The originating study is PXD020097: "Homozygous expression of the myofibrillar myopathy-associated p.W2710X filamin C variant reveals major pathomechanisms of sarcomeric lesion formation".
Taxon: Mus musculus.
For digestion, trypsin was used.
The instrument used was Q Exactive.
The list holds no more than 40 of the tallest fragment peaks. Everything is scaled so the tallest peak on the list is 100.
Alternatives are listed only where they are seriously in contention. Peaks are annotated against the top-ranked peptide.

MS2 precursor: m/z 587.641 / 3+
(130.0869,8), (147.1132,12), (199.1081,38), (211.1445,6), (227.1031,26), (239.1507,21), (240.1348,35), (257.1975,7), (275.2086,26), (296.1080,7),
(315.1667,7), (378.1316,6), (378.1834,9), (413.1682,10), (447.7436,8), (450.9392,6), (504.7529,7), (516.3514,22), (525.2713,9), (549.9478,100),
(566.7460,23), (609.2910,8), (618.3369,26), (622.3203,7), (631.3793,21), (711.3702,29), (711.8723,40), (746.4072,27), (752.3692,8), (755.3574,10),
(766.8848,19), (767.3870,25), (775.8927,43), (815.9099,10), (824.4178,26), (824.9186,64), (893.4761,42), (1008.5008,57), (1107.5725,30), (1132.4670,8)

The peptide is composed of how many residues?
The peptide has 15 residues.

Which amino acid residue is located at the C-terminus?
Lysine (K).

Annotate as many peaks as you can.
147.11 y1 +K, 275.21 y2 +K, 516.35 y4 +IQ, 631.38 y5 +D, 746.41 y6 +D, 893.48 y7 +F, 1008.50 y8 +D, 504.75 y8^2, 1107.57 y9 +V, 618.34 y10^2 +K, 711.37 y12^2 +GE, 775.89 y13^2 +E, 824.42 y14^2 +P, 549.95 y14^3, 211.14 b2 +IP, 130.09 y1-17, 257.20 y2-18, 766.88 y13-18^2, 815.91 y14-17^2, 199.11 PE-28 internal, 227.10 PE internal, 315.17 GEK internal, 378.13 DFD internal, 413.17 PEGE internal, 711.87 y12^2 M+1, 767.39 y13-18^2 M+1

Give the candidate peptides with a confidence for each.
- IPEGEKVDFDDIQKK - 99%